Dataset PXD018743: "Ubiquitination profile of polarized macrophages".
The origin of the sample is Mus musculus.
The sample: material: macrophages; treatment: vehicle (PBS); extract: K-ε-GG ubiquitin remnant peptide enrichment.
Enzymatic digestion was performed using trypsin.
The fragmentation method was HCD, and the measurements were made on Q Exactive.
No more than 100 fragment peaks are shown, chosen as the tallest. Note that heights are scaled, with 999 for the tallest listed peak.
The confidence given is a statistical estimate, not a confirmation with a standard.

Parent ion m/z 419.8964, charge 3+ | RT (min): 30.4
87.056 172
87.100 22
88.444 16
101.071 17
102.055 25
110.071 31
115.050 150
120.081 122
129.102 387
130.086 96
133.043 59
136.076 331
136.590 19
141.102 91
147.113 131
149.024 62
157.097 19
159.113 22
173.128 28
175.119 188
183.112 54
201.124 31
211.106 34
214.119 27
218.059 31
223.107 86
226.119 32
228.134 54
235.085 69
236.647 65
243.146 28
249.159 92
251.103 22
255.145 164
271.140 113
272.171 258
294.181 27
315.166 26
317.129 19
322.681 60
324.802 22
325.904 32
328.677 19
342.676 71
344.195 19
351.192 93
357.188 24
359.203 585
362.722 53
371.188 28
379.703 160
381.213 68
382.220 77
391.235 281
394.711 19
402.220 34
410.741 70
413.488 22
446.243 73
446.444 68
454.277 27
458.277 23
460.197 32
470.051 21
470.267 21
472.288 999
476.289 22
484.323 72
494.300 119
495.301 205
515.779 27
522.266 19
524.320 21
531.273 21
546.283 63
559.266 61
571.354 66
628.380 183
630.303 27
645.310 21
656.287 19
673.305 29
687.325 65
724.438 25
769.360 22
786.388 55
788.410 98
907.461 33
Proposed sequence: LNK[+114.0429]C[+57.0215]GVISPR (secure, 99%)
PTMs: a diglycine remnant of ubiquitin on K3 and carbamidomethylation on C4 | Precursor error: +1.1 ppm | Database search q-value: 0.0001 | Source protein: Small ribosomal subunit protein uS8 (Rps15a, P62245) | Protein's organism: Mus musculus
Fragment matches:
- 175.119: y1
- 272.171: y2
- 136.590: y2^2
- 359.203: y3
- 472.288: y4
- 236.647: y4^2
- 571.354: y5
- 628.380: y6
- 788.410: y7
- 394.711: y7^2
- 515.779: y8^2
- 228.134: b2
- 470.267: b3
- 630.303: b4
- 687.325: b5
- 786.388: b6
- 255.145: y2-17
- 454.277: y4-18
- 211.106: b2-17
- 769.360: b6-17
- 317.129: internal-C[+57.0215]GV
- 460.197: internal-K[+114.0429]C[+57.0215]G
- 559.266: internal-K[+114.0429]C[+57.0215]GV
- 87.056: Imm-N
- 133.043: Imm-C(cam)